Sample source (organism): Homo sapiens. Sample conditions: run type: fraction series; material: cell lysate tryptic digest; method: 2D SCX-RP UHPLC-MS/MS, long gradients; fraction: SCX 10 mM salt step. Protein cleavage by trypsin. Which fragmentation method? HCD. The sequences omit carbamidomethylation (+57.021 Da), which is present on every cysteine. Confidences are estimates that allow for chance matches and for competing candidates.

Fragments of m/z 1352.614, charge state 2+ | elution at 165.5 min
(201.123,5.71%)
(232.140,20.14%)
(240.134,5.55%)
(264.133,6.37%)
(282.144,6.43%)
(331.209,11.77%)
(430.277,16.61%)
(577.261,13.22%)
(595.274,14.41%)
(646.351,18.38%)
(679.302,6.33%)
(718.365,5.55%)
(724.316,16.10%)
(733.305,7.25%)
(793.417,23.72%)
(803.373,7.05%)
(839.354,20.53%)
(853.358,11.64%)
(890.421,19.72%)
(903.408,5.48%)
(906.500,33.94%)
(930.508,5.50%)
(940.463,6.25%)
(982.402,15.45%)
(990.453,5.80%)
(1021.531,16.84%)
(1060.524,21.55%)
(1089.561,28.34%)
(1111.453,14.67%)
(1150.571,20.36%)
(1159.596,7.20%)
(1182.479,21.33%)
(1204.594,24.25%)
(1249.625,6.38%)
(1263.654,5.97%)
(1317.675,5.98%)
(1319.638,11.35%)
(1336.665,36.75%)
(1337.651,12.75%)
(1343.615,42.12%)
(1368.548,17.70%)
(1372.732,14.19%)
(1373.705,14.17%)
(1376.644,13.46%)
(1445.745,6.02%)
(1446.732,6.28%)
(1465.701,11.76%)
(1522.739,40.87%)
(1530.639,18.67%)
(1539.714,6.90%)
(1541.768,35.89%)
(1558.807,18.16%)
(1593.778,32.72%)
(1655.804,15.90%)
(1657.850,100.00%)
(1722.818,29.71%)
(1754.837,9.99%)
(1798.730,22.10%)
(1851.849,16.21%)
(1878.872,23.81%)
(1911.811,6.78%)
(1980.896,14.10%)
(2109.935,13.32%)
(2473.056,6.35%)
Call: [Gln->pyro-Glu]-QPEKEEEEEAGESVEDIFSEVVGR
Confidence: 0.99
PTMs: cyclisation to pyroglutamate on the N-terminus
Calculated mass: 2703.2035 Da
Intensity explained: 53%
Bond coverage: 17 of 23
Neutral mass: 2703.213 Da
Order not fixed by the main ion series: Q1-E5, S19-E20, G23-R24
Fragment assignments: [(232.140, "y2"), (331.209, "y3"), (430.277, "y4"), (646.351, "y6"), (793.417, "y7"), (906.500, "y8"), (1021.531, "y9"), (1150.571, "y10"), (1249.625, "y11"), (1336.665, "y12"), (1465.701, "y13"), (1522.739, "y14"), (1593.778, "y15"), (1722.818, "y16"), (1851.849, "y17"), (1980.896, "y18"), (2109.935, "y19"), (595.274, "b5"), (724.316, "b6"), (853.358, "b7"), (982.402, "b8"), (1111.453, "b9"), (1182.479, "b10"), (1368.548, "b12"), (1798.730, "b16"), (1911.811, "b17"), (2473.056, "b22"), (1319.638, "y12-NH3"), (577.261, "b5-H2O"), (1343.615, "parent-H2O++")]